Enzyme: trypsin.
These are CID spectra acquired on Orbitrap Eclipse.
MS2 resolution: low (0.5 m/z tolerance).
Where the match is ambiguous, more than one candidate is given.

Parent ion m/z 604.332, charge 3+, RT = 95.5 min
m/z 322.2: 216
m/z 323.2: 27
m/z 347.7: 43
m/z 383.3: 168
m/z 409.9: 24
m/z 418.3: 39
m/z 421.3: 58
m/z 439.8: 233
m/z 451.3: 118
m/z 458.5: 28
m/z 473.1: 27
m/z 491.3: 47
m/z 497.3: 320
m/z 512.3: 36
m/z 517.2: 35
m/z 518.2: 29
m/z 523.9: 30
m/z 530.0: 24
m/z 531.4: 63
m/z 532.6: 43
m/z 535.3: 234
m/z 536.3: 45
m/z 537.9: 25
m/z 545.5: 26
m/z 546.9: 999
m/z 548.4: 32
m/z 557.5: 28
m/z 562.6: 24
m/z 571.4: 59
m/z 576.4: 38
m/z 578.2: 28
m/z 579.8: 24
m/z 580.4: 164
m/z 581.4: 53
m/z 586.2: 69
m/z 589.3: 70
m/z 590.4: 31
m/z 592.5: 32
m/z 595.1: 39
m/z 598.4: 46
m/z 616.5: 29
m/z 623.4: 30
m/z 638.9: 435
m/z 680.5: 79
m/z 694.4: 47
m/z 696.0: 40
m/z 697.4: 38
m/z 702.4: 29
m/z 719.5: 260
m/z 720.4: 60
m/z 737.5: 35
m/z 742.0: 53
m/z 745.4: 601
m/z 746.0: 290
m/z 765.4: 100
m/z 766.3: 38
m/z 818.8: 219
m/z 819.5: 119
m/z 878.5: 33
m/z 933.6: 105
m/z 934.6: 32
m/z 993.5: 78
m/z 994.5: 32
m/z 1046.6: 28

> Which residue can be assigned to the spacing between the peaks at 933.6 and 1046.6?
The residue mass of leucine or isoleucine (L/I) is 113.1, which matches the gap of 113.0.

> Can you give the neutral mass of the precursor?
1809.974 Da, from (m/z − 1.00728) × 3.

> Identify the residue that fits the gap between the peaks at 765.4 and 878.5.
Subtraction gives 113.1, which matches the residue mass of leucine or isoleucine (L/I) (113.1).

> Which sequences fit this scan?
[TMTpro]-C[Carbamidomethyl]SAAALDVLANVFR [0.99]

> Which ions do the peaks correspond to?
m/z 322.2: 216 y2
m/z 323.2: 27 none
m/z 347.7: 43 none
m/z 383.3: 168 b5^2
m/z 409.9: 24 y7^2
m/z 418.3: 39 none
m/z 421.3: 58 y3
m/z 439.8: 233 b6^2
m/z 451.3: 118 none
m/z 458.5: 28 none
m/z 473.1: 27 none
m/z 491.3: 47 none
m/z 497.3: 320 b7^2
m/z 512.3: 36 none
m/z 517.2: 35 none
m/z 518.2: 29 none
m/z 523.9: 30 y9^2
m/z 530.0: 24 none
m/z 531.4: 63 none
m/z 532.6: 43 none
m/z 535.3: 234 y4
m/z 536.3: 45 y4 iso1
m/z 537.9: 25 none
m/z 545.5: 26 none
m/z 546.9: 999 b8^2
m/z 548.4: 32 none
m/z 557.5: 28 none
m/z 562.6: 24 none
m/z 571.4: 59 none
m/z 576.4: 38 none
m/z 578.2: 28 none
m/z 579.8: 24 none
m/z 580.4: 164 none
m/z 581.4: 53 none
m/z 586.2: 69 none
m/z 589.3: 70 y5-NH3
m/z 590.4: 31 y5-NH3 iso1
m/z 592.5: 32 none
m/z 595.1: 39 none
m/z 598.4: 46 none
m/z 616.5: 29 none
m/z 623.4: 30 b3
m/z 638.9: 435 b10^2
m/z 680.5: 79 none
m/z 694.4: 47 b4
m/z 696.0: 40 none
m/z 697.4: 38 none
m/z 702.4: 29 y6-NH3
m/z 719.5: 260 y6
m/z 720.4: 60 y6 iso1
m/z 737.5: 35 none
m/z 742.0: 53 none
m/z 745.4: 601 b12^2
m/z 746.0: 290 none
m/z 765.4: 100 b5
m/z 766.3: 38 b5 iso1
m/z 818.8: 219 b13^2
m/z 819.5: 119 none
m/z 878.5: 33 b6
m/z 933.6: 105 y8
m/z 934.6: 32 y8 iso1
m/z 993.5: 78 b7
m/z 994.5: 32 b7 iso1
m/z 1046.6: 28 y9

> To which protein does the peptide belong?
Transportin-2 (TNPO2, O14787), residues 375 to 388.